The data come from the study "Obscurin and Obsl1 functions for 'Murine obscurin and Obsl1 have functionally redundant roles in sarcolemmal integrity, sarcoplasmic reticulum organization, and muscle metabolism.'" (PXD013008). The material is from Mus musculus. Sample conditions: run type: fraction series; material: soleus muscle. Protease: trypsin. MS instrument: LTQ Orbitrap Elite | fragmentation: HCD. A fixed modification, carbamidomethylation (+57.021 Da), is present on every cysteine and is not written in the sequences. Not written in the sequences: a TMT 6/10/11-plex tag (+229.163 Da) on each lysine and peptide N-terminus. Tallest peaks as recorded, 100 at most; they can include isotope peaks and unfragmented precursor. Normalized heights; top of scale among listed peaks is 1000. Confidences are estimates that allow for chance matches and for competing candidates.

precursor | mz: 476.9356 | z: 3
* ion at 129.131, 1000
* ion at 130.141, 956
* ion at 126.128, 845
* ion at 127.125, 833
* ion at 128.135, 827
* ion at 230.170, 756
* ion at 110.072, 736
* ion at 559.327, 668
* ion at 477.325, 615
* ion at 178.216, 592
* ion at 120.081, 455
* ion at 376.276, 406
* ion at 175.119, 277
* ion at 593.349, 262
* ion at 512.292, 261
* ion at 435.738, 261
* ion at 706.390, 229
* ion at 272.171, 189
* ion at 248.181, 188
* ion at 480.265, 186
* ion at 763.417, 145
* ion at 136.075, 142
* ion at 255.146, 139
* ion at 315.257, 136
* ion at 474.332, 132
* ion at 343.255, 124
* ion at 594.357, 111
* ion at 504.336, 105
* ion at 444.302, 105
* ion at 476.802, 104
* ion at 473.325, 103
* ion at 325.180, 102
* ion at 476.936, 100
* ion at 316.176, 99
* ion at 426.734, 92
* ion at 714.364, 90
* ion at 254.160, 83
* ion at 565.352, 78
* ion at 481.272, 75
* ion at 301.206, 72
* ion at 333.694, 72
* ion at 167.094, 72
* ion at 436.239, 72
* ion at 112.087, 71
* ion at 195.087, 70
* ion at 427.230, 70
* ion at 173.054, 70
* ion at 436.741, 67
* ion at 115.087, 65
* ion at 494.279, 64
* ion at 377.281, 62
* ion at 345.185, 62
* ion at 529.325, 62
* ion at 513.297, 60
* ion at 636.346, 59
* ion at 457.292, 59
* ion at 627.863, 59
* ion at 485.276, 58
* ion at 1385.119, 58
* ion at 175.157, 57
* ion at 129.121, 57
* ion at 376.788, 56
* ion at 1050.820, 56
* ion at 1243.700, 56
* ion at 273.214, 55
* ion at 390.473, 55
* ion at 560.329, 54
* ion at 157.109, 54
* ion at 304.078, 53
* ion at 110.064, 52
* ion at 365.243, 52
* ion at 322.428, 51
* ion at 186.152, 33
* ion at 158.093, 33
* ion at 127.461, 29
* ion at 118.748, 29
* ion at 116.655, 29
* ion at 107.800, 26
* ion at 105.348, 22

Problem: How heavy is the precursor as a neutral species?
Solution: 1427.785 Da, from (m/z − 1.00728) × 3.

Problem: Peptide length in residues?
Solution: The peptide has 10 residues.

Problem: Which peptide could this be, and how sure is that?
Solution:
#1 LTDFGHTRPR (confidence 99%)

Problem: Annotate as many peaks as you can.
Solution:
110.072	immonium H
112.087	immonium R-NH3
120.081	immonium F
126.128	reporter ion
127.125	reporter ion
128.135	reporter ion
129.131	reporter ion
130.141	reporter ion
157.109	y_1-H2O
158.093	y_1-NH3
167.094	internal GH-CO
175.119	y_1
195.087	internal GH
230.170	whole tag
254.160	y_2-H2O
255.146	y_2-NH3
272.171	y_2
315.257	a_1
325.180	y_5-NH3++
333.694	y_5++
343.255	b_1
426.734	y_7-H2O++
435.738	y_7++
436.239	y_7++ iso1
436.741	y_7++ iso2
444.302	b_2
476.936	parent+++
512.292	y_4-NH3
513.297	y_4-NH3 iso1
529.325	y_4
559.327	b_3
560.329	b_3 iso1
706.390	b_4
763.417	b_5